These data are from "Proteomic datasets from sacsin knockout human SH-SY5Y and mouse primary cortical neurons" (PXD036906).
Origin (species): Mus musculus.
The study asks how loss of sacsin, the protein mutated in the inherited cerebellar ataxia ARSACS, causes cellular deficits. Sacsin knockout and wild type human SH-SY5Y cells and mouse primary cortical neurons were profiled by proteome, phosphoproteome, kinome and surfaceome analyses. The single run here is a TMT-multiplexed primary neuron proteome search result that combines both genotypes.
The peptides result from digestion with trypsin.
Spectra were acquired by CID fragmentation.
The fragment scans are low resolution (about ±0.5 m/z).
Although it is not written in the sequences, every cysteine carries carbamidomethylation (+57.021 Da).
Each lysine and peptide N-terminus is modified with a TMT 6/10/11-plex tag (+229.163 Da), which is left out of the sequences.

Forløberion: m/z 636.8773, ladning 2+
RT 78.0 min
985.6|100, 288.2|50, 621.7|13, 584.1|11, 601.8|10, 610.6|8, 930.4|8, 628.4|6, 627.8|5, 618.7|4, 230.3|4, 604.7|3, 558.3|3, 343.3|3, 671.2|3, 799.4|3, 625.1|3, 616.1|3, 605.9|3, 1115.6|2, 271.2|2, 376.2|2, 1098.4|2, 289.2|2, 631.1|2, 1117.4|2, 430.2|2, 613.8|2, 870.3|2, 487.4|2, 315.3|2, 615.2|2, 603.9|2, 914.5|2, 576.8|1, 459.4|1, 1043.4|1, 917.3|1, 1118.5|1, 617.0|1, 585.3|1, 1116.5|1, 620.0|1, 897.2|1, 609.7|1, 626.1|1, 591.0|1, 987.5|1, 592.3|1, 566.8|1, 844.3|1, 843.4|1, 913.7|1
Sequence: ISQLQADLR
Match confidence: confident
Chemical formula: C52[13C]4H98N15[15N]O17
Mass error: +0.0 ppm
Matched intensity: 66%
Bonds covered: 7 of 8
Protein: Galactosylgalactosylxylosylprotein 3-beta-glucuronosyltransferase 3 (B3gat3, P58158)
Organism: Mus musculus
Residues whose order the peaks leave open: A6-D7
Peak assignments:
985.6|100 b(7), 288.2|50 y(2), 621.7|13 unknown, 584.1|11 y(5)-H2O, 601.8|10 unknown, 610.6|8 unknown, 930.4|8 y(8), 628.4|6 unknown, 627.8|5 precursor-H2O^2, 618.7|4 unknown, 230.3|4 unknown, 604.7|3 unknown, 558.3|3 b(3), 343.3|3 b(1), 671.2|3 b(4), 799.4|3 b(5), 625.1|3 unknown, 616.1|3 unknown, 605.9|3 unknown, 1115.6|2 unknown, 271.2|2 y(2)-NH3, 376.2|2 unknown, 1098.4|2 b(8), 289.2|2 unknown, 631.1|2 unknown, 1117.4|2 unknown, 430.2|2 b(2), 613.8|2 unknown, 870.3|2 unknown, 487.4|2 unknown, 315.3|2 unknown, 615.2|2 unknown, 603.9|2 unknown, 914.5|2 unknown, 576.8|1 unknown, 459.4|1 unknown, 1043.4|1 unknown, 917.3|1 unknown, 1118.5|1 unknown, 617.0|1 unknown, 585.3|1 y(5)-H2O 13C, 1116.5|1 unknown, 620.0|1 unknown, 897.2|1 unknown, 609.7|1 unknown, 626.1|1 unknown, 591.0|1 unknown, 987.5|1 unknown, 592.3|1 unknown, 566.8|1 unknown, 844.3|1 unknown, 843.4|1 unknown, 913.7|1 unknown